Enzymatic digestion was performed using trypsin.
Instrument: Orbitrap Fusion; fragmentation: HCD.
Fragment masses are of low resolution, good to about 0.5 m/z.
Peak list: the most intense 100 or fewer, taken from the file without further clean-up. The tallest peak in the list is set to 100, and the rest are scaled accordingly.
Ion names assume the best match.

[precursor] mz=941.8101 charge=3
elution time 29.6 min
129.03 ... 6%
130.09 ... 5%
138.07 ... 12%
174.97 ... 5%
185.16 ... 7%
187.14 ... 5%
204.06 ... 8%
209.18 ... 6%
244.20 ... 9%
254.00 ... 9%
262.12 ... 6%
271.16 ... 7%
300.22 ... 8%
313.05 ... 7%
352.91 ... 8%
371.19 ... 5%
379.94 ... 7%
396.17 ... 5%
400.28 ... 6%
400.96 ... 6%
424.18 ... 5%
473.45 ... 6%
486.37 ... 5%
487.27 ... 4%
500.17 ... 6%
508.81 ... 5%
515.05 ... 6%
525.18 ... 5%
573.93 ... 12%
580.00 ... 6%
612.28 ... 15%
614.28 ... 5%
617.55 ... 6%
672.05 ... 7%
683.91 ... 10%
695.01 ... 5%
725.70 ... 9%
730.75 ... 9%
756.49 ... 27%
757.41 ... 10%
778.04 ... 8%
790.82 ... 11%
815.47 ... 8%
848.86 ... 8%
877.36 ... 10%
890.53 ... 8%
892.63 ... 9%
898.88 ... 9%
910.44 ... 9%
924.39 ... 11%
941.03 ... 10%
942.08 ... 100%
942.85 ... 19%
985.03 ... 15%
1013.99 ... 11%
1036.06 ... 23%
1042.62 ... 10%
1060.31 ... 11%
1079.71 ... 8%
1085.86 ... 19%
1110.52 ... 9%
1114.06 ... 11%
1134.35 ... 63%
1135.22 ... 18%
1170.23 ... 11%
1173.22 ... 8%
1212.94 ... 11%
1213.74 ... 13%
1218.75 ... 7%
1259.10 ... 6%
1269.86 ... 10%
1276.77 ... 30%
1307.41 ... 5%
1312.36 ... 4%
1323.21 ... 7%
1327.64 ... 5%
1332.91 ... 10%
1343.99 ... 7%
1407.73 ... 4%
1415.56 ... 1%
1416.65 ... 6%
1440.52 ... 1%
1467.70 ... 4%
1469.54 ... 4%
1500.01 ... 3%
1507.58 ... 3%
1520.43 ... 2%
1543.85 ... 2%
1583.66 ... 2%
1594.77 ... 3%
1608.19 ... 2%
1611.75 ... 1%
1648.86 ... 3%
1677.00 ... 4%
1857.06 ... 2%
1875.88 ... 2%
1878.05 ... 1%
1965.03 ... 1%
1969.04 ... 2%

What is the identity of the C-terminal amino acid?
Arginine, R.

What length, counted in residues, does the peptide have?
29 residues.

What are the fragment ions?
174.97: y1 | 515.05: y5 | 379.94: y7++ | 790.82: y15++ | 1013.99: y20++ | 1085.86: y22++ | 1134.35: y23++ | 756.49: y23+++ | 1212.94: y25++ | 185.16: b2 | 300.22: b3 | 486.37: b5 | 573.93: b13++ | 1467.70: b16 | 924.39: a11 | 985.03: y19++ or b21++

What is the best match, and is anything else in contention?
* LADVSAPSGGPPPPHSPYSGPPSRGSPVR	99%